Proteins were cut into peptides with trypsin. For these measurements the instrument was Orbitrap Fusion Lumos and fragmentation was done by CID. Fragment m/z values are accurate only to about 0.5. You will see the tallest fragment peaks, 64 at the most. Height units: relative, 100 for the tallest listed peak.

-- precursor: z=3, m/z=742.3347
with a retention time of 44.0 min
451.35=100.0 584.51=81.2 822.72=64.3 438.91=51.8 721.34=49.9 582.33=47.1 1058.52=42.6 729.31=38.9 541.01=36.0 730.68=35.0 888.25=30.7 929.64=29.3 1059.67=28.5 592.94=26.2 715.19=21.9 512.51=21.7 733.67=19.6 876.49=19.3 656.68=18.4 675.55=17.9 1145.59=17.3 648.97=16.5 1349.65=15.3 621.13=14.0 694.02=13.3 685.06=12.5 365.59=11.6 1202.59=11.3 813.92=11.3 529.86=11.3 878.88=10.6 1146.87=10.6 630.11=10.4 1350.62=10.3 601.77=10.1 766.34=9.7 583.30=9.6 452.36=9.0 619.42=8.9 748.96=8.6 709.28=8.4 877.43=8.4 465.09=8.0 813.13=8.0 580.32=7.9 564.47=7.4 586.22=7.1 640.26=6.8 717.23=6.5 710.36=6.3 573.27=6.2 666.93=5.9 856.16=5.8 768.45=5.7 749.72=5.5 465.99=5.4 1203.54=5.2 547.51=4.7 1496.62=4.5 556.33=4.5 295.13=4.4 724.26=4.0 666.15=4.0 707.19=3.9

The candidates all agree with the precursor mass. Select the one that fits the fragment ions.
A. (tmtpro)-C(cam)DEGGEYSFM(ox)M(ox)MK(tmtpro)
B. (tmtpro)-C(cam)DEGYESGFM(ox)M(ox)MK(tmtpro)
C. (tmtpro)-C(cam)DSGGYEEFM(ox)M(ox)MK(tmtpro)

Option: B; peptide: (tmtpro)-C(cam)DEGYESGFM(ox)M(ox)MK(tmtpro).

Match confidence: almost certain
Peak assignments:
m/z 438.91: y4(2+)
m/z 451.35: y1
m/z 452.36: y1 M+1
m/z 512.51: y5(2+)
m/z 529.86: b6(2+)
m/z 541.01: y6(2+)
m/z 573.27: b7(2+)
m/z 580.32: b2
m/z 582.33: y2
m/z 583.30: y2 M+1
m/z 584.51: y7(2+)
m/z 592.94: b8-18(2+)
m/z 601.77: b8(2+)
m/z 648.97: y8(2+)
m/z 675.55: b9(2+)
m/z 709.28: b3
m/z 729.31: y3
m/z 730.68: y9(2+)
m/z 748.96: b10(2+)
m/z 766.34: b4
m/z 822.72: b11(2+)
m/z 876.49: y4
m/z 877.43: y4 M+1
m/z 878.88: b12-18(2+)
m/z 888.25: b12(2+)
m/z 1058.52: b6
m/z 1059.67: b6 M+1
m/z 1145.59: b7
m/z 1202.59: b8
m/z 1203.54: b8 M+1
m/z 1349.65: b9
m/z 1350.62: b9 M+1
m/z 1496.62: b10